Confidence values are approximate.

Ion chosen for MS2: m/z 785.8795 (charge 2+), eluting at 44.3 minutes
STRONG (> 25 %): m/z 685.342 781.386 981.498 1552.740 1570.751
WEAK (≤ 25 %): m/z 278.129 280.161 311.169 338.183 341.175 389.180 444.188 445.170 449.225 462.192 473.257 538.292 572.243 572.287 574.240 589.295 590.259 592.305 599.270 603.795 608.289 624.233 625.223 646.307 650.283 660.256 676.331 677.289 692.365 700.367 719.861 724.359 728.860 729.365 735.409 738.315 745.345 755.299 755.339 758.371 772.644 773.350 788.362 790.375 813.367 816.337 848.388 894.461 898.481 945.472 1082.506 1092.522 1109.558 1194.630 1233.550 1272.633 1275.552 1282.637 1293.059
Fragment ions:
338.183 y2
538.292 y4
724.359 y6
781.386 y7
894.461 y8
981.498 y9
1109.558 y10
1272.633 y11
685.342 y12++
728.860 y13++
462.192 b4
590.259 b5
677.289 b6
790.375 b7
1092.522 y10-NH3
676.331 y12-H2O++
719.861 y13-H2O++
444.188 b4-H2O
445.170 b4-NH3
572.243 b5-H2O
660.256 b6-NH3
773.350 b7-NH3
1570.751 p
389.180 internal PYQ
589.295 internal PYQSL
729.365 y13++ isotope
Possible peptides: {"NSPYQSLGGETVYR": "99%"}
Modifications: none
Molecular formula: C68H103N19O24
Calculated monoisotopic mass: 1569.7423 Da
Intensity explained: 72%
Bonds covered: 10 of 13
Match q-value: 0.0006
Protein: Outer membrane cobalamin receptor protein (SAMN05444388_102490, A0A1M5JE59)
Residues: 277-290
Precursor neutral mass: 1569.744 Da
Peptide ends: one end was not made by the enzyme
Order taken from the database: G9-E10, T11-V12, Y13-R14

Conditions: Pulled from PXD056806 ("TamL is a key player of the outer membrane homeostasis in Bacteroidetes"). The sample originates from Flavobacterium johnsoniae. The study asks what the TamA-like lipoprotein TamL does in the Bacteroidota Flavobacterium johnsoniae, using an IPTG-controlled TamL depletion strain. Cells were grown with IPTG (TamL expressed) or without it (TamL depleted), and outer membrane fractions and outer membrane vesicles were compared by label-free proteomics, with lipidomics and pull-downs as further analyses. Proteolysis: trypsin. Run on timsTOF Pro.